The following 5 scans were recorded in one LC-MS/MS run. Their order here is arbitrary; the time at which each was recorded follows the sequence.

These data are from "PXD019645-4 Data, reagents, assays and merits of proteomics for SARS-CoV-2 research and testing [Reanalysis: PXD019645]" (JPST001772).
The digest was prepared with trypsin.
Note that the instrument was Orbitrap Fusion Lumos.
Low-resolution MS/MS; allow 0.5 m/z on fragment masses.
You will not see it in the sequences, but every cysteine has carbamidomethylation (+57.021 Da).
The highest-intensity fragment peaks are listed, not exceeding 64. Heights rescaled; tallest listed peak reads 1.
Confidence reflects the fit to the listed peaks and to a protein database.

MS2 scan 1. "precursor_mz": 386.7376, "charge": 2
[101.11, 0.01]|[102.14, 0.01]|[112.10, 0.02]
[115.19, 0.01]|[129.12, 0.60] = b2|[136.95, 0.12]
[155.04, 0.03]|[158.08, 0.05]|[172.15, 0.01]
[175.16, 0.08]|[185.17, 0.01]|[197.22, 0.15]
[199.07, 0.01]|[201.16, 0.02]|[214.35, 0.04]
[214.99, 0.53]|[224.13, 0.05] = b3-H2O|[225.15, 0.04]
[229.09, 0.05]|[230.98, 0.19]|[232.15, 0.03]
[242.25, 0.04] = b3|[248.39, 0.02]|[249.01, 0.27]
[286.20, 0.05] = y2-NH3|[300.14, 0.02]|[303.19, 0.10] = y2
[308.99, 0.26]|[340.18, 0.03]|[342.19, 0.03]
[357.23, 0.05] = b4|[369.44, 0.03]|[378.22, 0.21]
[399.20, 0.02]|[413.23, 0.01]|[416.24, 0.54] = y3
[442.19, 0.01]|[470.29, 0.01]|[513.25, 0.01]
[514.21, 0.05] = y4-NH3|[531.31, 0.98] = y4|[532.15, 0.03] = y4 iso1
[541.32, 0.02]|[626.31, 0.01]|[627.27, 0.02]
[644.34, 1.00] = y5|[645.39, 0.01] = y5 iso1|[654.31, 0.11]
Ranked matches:
#1 GALDLRK | strong, 90%
#2 KLAEVGR | very weak, 5%
Different peptides fit this precursor.
RT (min): 4.5

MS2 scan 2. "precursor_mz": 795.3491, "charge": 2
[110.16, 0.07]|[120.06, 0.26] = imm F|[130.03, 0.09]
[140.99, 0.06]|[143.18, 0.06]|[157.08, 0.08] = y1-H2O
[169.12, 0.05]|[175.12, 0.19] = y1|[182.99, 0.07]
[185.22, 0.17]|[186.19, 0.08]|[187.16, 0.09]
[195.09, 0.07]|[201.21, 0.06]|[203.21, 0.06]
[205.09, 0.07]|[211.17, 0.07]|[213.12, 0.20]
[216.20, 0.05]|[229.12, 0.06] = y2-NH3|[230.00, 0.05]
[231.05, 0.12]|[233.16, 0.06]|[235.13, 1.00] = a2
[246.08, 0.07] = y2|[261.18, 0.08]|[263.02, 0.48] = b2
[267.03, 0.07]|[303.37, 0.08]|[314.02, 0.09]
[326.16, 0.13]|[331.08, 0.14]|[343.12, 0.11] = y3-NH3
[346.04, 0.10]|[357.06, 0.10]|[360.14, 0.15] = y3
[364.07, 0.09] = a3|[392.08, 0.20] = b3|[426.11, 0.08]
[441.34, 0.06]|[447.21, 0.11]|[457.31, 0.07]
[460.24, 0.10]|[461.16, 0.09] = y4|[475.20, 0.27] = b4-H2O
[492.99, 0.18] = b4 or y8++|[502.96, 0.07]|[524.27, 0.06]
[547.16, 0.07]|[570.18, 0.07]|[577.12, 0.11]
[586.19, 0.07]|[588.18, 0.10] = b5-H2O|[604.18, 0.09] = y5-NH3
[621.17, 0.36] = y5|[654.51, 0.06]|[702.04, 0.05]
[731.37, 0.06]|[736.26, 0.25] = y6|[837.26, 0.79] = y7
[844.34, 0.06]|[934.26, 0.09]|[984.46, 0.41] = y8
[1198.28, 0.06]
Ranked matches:
#1 DFETLFTDCTNAR | very strong, 99%
RT (min): 13.7

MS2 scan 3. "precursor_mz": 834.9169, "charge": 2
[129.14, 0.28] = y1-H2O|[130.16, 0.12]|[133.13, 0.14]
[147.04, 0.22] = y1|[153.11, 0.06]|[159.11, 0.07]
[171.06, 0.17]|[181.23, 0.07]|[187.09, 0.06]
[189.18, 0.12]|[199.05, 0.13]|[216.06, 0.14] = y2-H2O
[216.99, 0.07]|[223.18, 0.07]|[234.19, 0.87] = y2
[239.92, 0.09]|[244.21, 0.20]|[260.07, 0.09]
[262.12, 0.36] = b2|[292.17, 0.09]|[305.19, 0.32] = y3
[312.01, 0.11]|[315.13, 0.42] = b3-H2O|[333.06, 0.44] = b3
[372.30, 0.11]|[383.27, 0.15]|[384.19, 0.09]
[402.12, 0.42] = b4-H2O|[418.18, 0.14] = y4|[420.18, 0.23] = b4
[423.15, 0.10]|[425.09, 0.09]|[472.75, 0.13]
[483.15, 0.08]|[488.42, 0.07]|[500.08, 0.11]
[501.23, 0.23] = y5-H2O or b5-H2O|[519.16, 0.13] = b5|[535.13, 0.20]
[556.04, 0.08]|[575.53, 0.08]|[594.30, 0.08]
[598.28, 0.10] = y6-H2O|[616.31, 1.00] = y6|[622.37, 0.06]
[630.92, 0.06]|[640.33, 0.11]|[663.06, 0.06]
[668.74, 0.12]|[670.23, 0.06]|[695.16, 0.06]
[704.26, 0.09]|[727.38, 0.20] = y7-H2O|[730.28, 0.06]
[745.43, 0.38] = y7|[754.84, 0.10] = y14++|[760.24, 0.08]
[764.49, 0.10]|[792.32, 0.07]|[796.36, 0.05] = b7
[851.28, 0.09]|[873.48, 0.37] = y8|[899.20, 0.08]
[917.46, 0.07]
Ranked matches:
#1 CTASVNYKEPTLASK | very strong, 99%
RT (min): 6.1

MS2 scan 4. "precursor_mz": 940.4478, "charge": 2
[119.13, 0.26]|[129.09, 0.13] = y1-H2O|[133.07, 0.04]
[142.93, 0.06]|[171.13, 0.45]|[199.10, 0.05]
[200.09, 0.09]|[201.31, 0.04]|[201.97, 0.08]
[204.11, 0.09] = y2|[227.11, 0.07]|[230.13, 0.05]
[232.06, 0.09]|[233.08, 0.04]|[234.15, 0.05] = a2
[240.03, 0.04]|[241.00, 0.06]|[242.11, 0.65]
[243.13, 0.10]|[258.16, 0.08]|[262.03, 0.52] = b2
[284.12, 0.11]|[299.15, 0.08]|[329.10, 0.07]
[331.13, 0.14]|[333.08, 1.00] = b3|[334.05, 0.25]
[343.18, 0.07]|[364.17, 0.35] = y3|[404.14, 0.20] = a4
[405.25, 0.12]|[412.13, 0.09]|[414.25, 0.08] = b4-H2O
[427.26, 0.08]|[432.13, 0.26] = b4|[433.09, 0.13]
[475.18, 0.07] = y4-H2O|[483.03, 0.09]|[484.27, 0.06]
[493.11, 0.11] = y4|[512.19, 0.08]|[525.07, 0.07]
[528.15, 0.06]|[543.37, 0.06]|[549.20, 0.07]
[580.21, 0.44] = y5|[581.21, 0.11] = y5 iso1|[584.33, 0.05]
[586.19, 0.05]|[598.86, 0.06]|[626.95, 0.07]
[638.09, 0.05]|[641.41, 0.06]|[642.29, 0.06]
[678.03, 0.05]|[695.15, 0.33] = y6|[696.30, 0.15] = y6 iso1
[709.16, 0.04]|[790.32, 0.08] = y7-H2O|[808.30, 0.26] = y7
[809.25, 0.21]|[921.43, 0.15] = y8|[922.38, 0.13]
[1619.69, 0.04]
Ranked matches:
#1 TCAVVGNSGILLDSECGK | very strong, 99%
RT (min): 10.6

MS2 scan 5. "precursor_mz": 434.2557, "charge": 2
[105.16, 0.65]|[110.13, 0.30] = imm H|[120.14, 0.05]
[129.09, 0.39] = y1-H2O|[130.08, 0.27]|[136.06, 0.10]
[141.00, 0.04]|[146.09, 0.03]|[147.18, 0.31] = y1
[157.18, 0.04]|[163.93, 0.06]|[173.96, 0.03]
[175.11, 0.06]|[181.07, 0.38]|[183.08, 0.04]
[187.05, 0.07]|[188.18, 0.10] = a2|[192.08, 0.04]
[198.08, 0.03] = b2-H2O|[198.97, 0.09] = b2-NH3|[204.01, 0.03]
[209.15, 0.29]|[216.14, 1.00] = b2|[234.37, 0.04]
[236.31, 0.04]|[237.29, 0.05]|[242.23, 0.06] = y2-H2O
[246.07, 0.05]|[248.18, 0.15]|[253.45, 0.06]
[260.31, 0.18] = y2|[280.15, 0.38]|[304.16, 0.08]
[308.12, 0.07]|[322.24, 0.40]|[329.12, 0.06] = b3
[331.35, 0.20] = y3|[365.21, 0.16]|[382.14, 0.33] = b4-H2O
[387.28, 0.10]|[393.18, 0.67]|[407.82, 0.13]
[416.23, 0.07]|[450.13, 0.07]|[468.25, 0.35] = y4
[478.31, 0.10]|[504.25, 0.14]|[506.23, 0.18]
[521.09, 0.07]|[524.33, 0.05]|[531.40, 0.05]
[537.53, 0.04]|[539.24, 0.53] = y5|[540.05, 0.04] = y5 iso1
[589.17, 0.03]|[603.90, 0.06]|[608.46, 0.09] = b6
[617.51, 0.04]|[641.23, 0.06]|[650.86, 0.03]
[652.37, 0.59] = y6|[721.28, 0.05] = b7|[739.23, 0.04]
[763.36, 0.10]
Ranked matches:
#1 SQIAHALK | very strong, 99%
RT (min): 3.4